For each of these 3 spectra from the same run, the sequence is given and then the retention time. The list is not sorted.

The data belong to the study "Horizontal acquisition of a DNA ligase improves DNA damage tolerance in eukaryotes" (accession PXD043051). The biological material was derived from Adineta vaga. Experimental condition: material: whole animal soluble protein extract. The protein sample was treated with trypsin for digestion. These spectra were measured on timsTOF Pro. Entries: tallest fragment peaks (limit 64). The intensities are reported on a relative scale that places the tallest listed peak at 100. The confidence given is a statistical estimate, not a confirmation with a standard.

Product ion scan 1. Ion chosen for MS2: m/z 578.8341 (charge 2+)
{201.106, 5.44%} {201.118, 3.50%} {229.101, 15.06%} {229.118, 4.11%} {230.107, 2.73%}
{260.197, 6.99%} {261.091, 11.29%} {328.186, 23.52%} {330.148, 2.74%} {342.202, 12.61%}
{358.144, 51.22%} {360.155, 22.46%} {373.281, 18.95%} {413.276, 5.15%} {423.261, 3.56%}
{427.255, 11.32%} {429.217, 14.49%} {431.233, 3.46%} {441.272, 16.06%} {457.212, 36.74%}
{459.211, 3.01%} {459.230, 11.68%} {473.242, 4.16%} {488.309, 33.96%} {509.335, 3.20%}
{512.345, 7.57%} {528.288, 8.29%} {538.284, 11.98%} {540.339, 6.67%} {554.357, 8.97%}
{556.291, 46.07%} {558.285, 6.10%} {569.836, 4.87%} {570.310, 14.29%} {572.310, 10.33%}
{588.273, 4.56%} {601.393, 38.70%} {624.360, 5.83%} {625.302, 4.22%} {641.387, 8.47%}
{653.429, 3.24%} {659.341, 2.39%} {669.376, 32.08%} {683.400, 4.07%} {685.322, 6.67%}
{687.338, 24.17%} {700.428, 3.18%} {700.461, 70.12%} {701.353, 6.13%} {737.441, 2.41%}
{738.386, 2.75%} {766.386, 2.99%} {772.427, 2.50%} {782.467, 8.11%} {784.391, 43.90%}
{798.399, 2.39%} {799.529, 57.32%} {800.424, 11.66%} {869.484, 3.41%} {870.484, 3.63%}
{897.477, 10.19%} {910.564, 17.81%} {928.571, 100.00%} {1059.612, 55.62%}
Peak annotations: a_2 (201.106), b_2 (229.101), int EV (229.118), y_2 (260.197), int ME (261.091), int EVV (328.186), a_3 (330.148), int LDL (342.202), b_3 (358.144), y_3 (373.281), int VVLD (427.255), a_4 (429.217), int EVVL (441.272), b_4 (457.212), int MEVV (459.230), y_4 (488.309), p-H2O++ (569.836), y_5 (601.393), y_6 (700.461), b_7-H2O (766.386), b_7 (784.391), y_7 (799.529), a_8 (869.484), a_8 isotope (870.484), b_8 (897.477), y_8-H2O (910.564), y_8 (928.571), y_9 (1059.612)
Peptide: PMEVVLDLLK - 99%
tR = 98.7 min

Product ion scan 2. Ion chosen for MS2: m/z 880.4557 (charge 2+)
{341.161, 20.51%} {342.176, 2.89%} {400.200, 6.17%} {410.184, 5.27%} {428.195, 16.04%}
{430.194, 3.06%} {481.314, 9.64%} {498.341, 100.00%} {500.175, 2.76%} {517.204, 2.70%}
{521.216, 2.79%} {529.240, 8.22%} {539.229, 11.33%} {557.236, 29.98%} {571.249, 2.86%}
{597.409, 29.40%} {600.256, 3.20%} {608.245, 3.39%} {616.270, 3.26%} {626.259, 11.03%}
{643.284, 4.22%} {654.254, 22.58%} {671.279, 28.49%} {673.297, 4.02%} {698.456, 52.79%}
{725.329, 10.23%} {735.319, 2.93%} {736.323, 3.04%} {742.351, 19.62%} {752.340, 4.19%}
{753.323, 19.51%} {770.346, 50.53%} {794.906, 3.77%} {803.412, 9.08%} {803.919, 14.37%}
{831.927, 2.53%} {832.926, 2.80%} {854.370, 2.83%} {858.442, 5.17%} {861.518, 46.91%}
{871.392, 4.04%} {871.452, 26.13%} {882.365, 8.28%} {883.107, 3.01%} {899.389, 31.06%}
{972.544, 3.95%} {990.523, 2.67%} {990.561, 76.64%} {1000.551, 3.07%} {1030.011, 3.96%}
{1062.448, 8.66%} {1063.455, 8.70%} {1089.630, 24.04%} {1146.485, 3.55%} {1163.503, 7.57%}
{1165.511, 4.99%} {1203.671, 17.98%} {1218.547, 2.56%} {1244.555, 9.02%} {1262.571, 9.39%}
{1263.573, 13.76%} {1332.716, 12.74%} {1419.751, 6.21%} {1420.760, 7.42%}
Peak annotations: b_3 (341.161), a_4 (400.200), b_4-H2O (410.184), b_4 (428.195), int SENV (430.194), y_4-NH3 (481.314), y_4 (498.341), int WSEN (517.204), a_5 (529.240), b_5-H2O (539.229), b_5 (557.236), y_5 (597.409), a_6 (643.284), b_6-NH3 (654.254), b_6 (671.279), y_6 (698.456), a_7 (742.351), b_7-H2O (752.340), b_7-NH3 (753.323), b_7 (770.346), y_13-NH3++ (794.906), y_13++ (803.412), y_13++ isotope (803.919), y_14++ (831.927), y_7 (861.518), a_8 (871.392), p-H2O++ (871.452), b_8-NH3 (882.365), b_8 (899.389), y_8-H2O (972.544), y_8 (990.561), b_9 (1062.448), b_9 isotope (1063.455), y_9 (1089.630), b_10-NH3 (1146.485), b_10 (1163.503), y_10 (1203.671), b_11-H2O (1244.555), b_11 (1262.571), b_11 isotope (1263.573), y_11 (1332.716), y_12 (1419.751), y_12 isotope (1420.760)
Peptide: PGWSENVEYTVPLIR - 99%
tR = 73.9 min

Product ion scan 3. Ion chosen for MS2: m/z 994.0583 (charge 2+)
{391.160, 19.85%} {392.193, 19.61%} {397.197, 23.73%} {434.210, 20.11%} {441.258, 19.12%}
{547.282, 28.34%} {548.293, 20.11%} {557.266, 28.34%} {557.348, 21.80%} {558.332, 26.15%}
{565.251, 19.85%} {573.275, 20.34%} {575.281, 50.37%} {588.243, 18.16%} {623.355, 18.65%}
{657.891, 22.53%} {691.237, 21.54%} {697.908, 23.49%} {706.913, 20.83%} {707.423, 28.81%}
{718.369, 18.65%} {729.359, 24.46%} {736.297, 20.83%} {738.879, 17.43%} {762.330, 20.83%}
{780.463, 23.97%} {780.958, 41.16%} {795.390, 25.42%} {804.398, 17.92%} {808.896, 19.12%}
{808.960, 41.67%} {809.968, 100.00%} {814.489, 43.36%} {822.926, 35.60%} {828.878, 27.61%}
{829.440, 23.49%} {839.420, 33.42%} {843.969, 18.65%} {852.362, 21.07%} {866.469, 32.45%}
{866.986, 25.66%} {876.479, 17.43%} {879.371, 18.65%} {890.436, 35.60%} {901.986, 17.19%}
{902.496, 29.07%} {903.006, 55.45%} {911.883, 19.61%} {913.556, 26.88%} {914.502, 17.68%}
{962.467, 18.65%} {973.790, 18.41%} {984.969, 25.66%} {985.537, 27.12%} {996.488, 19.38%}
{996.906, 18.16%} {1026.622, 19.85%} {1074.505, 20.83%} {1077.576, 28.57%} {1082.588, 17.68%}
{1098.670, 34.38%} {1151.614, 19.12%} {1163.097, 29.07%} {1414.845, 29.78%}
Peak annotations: int AN[Deamidated]GF (391.160), int FPF (392.193), a_6 (547.282), b_6-H2O (557.266), b_6 (575.281), y_13-H2O++ (697.908), y_13++ (706.913), y_14++ (780.463), y_14++ isotope (780.958), y_15++ (808.960), y_7 (814.489), y_16++ (866.469), b_17-H2O++ (876.479), b_9 (890.436), y_17++ (901.986), y_8 (913.556), p-NH3++ (985.537), y_9 (1026.622)
Peptide: AIAN[Deamidated]GFPFAAIVTRPEIAK - 99%
tR = 78.8 min